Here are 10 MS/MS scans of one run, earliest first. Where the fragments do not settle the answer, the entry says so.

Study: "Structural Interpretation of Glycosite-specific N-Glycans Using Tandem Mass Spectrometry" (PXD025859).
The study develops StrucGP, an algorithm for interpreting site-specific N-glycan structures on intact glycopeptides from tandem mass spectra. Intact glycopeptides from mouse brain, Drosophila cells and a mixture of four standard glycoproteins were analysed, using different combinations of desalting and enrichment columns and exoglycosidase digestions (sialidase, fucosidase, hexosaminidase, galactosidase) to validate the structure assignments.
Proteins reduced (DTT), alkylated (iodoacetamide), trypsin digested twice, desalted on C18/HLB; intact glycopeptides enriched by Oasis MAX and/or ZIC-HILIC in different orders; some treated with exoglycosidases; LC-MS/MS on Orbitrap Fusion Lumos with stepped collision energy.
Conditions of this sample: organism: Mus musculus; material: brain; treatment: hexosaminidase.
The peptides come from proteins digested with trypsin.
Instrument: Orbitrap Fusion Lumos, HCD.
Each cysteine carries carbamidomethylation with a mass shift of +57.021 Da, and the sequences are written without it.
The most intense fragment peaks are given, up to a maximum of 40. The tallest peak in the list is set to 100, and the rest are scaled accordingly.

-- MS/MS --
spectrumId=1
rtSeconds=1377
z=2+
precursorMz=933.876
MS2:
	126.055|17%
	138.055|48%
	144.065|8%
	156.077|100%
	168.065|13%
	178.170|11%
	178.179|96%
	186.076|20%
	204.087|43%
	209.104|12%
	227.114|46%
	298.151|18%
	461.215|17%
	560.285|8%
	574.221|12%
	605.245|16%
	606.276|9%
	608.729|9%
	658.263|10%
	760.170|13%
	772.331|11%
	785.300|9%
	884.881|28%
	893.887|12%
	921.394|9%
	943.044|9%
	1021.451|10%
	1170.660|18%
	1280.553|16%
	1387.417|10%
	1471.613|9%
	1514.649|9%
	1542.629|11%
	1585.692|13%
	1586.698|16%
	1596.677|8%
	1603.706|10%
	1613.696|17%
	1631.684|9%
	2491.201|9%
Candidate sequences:
  NHRES[Phospho]NSNQCVYAAH 70%
  NHRESNS[Phospho]NQCVYAAH 25%
Too few site-determining ions to place the modification firmly.
Marked peaks for the leading candidate:
* 156.077 = y1
* 227.114 = y2
* 298.151 = y3
* 461.215 = y4
* 560.285 = y5
* 574.221 = b9(2+)
* 785.300 = b12(2+)
* 209.104 = y2-H2O
* 606.276 = b5-H3PO4
* 921.394 = b8-H3PO4
* 605.245 = b10-H3PO4(2+)
* 1471.613 = b12-H3PO4
* 1613.696 = b14-H3PO4
* 884.881 = parent-H3PO4(2+)

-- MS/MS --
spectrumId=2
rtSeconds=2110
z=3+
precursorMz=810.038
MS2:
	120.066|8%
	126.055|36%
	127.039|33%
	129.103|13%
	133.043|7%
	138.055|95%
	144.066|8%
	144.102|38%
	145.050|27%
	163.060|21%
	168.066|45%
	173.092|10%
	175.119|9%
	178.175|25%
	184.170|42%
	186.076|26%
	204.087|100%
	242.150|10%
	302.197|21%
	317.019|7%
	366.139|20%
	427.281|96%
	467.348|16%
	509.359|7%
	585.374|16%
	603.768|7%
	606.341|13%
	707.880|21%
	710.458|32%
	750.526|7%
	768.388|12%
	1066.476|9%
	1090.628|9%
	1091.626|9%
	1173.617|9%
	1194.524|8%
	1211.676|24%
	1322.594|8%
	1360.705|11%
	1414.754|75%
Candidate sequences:
  AACEQLHQQQQQQQEETTAAT 60%
Marked peaks:
* 120.066 = y1
* 1066.476 = b9
* 1194.524 = b10
* 1322.594 = b11
* 173.092 = y2-H2O
* 133.043 = imm C(cam)

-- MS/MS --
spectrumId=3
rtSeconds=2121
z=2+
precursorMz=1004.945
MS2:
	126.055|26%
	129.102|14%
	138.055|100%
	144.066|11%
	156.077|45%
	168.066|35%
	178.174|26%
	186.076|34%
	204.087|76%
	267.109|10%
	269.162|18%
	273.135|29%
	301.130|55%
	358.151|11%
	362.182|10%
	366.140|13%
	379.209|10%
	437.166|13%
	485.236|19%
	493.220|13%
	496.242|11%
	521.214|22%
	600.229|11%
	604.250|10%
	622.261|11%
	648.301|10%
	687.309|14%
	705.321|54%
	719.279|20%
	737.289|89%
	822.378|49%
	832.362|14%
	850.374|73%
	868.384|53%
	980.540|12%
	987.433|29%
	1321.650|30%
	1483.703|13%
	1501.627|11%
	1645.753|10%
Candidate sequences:
  QIHEADTTEDQSGTSFDK 60%
Marked peaks:
* 496.242 = y4
* 1501.627 = y14
* 379.209 = b3
* 129.102 = y1-H2O
* 362.182 = b3-NH3

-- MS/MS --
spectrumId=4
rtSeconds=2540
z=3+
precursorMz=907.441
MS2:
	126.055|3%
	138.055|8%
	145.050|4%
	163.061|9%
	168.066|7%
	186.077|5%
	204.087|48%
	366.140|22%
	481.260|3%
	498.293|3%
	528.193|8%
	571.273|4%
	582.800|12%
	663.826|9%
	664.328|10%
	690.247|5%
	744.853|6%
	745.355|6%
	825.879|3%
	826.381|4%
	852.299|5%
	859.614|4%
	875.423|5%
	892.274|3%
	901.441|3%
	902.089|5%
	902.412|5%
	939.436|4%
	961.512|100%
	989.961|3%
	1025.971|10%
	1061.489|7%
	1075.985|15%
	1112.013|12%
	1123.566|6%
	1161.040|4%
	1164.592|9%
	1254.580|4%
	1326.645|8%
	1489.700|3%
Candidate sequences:
  VLDGLTAGSSSASQQQQQQQHPPGN[Deamidated]R 10%
  VLDGLTAGSSSASQQQQQQ[Deamidated]QHPPGNR 5%
  VLDGLTAGSSSASQQQQQQQ[Deamidated]HPPGNR 5%
  VLDGLTAGSSSASQ[Deamidated]QQQQQQHPPGNR 5%
Too few site-determining ions to place the modification firmly.
Marked peaks for the leading candidate:
* 1025.971 = y19(2+)
* 1061.489 = y20(2+)
* 1112.013 = y21(2+)
* 1254.580 = y24(2+)
* 498.293 = b5
* 901.441 = parent-H2O(3+)

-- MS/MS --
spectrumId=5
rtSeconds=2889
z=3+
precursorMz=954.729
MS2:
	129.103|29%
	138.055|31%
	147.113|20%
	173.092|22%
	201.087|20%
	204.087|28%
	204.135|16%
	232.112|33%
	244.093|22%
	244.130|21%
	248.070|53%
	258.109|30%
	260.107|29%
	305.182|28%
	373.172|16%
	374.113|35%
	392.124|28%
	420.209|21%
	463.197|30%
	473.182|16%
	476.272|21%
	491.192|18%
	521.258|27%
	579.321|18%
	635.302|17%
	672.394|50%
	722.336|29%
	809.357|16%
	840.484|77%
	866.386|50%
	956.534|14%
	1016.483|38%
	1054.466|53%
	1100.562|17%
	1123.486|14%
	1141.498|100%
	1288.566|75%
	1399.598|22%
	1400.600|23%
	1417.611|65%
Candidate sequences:
  AEGAGTEEEGT[Phospho]PKES[Phospho]EPQAAADATEVK 40%
  AEGAGT[Phospho]EEEGTPKES[Phospho]EPQAAADATEVK 10%
  AEGAGT[Phospho]EEEGT[Phospho]PKESEPQAAADATEVK 10%
Too few site-determining ions to place the modification firmly.
Marked peaks for the leading candidate:
* 147.113 = y1
* 476.272 = y4
* 1100.562 = y11
* 201.087 = b2
* 258.109 = b3
* 129.103 = y1-H2O
* 173.092 = a2

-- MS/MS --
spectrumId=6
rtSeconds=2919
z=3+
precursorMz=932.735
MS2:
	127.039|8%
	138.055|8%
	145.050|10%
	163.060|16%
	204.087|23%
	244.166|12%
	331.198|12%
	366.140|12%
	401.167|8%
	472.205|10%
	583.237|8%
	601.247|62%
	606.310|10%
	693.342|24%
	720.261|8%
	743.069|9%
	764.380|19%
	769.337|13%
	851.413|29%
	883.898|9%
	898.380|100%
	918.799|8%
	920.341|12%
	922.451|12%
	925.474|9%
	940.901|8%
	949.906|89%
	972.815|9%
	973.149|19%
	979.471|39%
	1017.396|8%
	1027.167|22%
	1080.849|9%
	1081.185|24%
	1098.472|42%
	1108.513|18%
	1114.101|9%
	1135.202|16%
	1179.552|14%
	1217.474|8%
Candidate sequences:
  EAAEAEPAEPSS[Phospho]PAAEAEGASASSTSSPK 80%
  EAAEAEPAEPS[Phospho]SPAAEAEGASASSTSSPK 10%
Too few site-determining ions to place the modification firmly.
Protein: Myristoylated alanine-rich C-kinase substrate (Marcks, P26645)
Marked peaks for the leading candidate:
* 244.166 = y2
* 331.198 = y3
* 606.310 = y6
* 693.342 = y7
* 764.380 = y8
* 851.413 = y9
* 922.451 = y10
* 979.471 = y11
* 1108.513 = y12
* 1179.552 = y13
* 949.906 = y20(2+)
* 1098.472 = y23(2+)
* 401.167 = b4
* 472.205 = b5
* 601.247 = b6
* 769.337 = b8
* 898.380 = b9
* 940.901 = y20-H2O(2+)
* 583.237 = b6-H2O

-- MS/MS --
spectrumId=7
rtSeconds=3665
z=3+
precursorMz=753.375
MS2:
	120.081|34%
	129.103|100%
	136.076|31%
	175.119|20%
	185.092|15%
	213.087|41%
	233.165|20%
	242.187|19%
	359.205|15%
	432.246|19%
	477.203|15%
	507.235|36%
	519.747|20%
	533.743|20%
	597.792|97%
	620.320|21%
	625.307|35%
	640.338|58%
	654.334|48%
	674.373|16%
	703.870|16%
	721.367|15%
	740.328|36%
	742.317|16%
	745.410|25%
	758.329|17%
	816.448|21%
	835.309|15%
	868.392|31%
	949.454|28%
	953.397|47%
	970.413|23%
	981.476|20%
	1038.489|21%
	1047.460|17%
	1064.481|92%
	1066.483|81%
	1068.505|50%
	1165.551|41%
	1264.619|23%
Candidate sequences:
  VDKIEELDQENEAALEN[Deamidated]GIK 55%
Marked peaks:
* 432.246 = y4
* 674.373 = y6
* 745.410 = y7
* 816.448 = y8
* 129.103 = y1-H2O
* 242.187 = y2-H2O
* 949.454 = y17-H2O(2+)

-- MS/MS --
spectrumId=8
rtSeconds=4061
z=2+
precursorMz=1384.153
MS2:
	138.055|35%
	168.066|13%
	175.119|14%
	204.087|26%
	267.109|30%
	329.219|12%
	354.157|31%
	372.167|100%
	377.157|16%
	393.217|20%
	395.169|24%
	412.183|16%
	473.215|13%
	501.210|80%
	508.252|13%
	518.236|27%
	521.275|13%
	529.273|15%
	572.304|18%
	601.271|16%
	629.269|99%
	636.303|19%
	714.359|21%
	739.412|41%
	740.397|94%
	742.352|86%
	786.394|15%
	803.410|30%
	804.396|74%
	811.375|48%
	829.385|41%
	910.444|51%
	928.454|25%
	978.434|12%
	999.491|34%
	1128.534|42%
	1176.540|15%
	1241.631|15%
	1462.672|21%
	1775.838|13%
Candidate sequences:
  AYHEQLSVAEITNACFEPAN[Deamidated]QM[Oxidation]VK 90%
  AYHEQLSVAEITNACFEPANQM[Oxidation]VK isolated at M+1 5%
A deamidated peptide is hard to tell from a heavier isotope of the unmodified one.
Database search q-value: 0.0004
Marked peaks for the leading candidate:
* 393.217 = y3
* 521.275 = y4
* 636.303 = y5
* 804.396 = y7
* 372.167 = b3
* 501.210 = b4
* 629.269 = b5
* 742.352 = b6
* 829.385 = b7
* 928.454 = b8
* 999.491 = b9
* 1128.534 = b10
* 329.219 = y3-CH4SO
* 572.304 = y5-CH4SO
* 740.397 = y7-CH4SO
* 1176.540 = y10-CH4SO
* 1462.672 = y13-CH4SO
* 1775.838 = y16-CH4SO
* 354.157 = b3-H2O
* 811.375 = b7-H2O
* 910.444 = b8-H2O
* 473.215 = a4
* 601.271 = a5
* 714.359 = a6
* 267.109 = int. HE
* 377.157 = int. HEQ-H2O
* 395.169 = int. HEQ
* 412.183 = int. PAN[Deamidated]Q
* 508.252 = int. HEQL

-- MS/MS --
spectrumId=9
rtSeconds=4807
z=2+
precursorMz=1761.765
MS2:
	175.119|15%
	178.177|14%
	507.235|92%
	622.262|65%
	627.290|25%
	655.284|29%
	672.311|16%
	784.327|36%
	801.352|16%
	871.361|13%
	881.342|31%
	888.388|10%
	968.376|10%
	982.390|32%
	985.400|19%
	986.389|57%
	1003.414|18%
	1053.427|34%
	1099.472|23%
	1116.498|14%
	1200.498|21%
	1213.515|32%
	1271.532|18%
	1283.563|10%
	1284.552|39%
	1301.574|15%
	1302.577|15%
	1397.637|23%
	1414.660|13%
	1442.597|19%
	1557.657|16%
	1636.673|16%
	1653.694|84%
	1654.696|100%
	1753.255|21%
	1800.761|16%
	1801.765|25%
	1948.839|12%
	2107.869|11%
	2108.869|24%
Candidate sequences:
  QTFTGHESDINAICFFPNGNAFATGSDDATCR isolated at M+1 80%
Marked peaks:
* 175.119 = y1
* 507.235 = y4
* 622.262 = y5
* 881.342 = y8
* 982.390 = y9
* 1053.427 = y10
* 1200.498 = y11
* 1271.532 = y12
* 1442.597 = y14
* 1653.694 = y16
* 1800.761 = y17
* 2107.869 = y19
* 672.311 = b6
* 801.352 = b7
* 888.388 = b8
* 1003.414 = b9
* 1116.498 = b10
* 1301.574 = b12
* 1414.660 = b13
* 1636.673 = y16-NH3
* 655.284 = b6-NH3
* 784.327 = b7-NH3
* 871.361 = b8-NH3
* 985.400 = b9-H2O
* 986.389 = b9-NH3
* 1099.472 = b10-NH3
* 1213.515 = b11-NH3
* 1283.563 = b12-H2O
* 1284.552 = b12-NH3
* 1397.637 = b13-NH3
* 1557.657 = b14-NH3
* 1948.839 = b17-NH3
* 1302.577 = b12 M+1
* 1654.696 = y16 M+1
* 1801.765 = y17 M+1
* 2108.869 = y19 M+1

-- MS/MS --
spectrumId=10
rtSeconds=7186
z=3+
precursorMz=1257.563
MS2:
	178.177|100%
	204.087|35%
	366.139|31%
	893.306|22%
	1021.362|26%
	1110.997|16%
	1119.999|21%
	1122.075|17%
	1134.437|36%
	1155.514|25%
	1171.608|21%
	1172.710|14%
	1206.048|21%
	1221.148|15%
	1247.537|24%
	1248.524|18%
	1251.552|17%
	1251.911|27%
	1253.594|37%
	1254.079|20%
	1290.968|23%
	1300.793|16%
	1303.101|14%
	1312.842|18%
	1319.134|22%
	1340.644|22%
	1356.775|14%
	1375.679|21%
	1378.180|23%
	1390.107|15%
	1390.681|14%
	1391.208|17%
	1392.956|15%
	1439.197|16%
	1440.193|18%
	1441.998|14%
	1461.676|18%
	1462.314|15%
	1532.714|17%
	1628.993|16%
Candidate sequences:
  AACEQ[Deamidated]LHQQQQQQQEETTAATLLLQGEEEGEED 10%
  AACEQLHQQQQQQ[Deamidated]QEETTAATLLLQGEEEGEED 5%
  AACEQLHQQQQQQQ[Deamidated]EETTAATLLLQGEEEGEED 5%
  AACEQLHQQ[Deamidated]QQQQQEETTAATLLLQGEEEGEED 5%
Too few site-determining ions to place the modification firmly.
Marked peaks for the leading candidate:
* 893.306 = y8
* 1021.362 = y9
* 1134.437 = y10
* 1247.537 = y11
* 1461.676 = y13
* 1532.714 = y14
* 1119.999 = b19(2+)
* 1155.514 = b20(2+)
* 1206.048 = b21(2+)
* 1319.134 = b23(2+)
* 1375.679 = b24(2+)
* 1110.997 = b19-H2O(2+)
* 1253.594 = b22-H2O(2+)
* 1254.079 = b22-NH3(2+)
* 1251.552 = parent-H2O(3+)
* 1251.911 = parent-NH3(3+)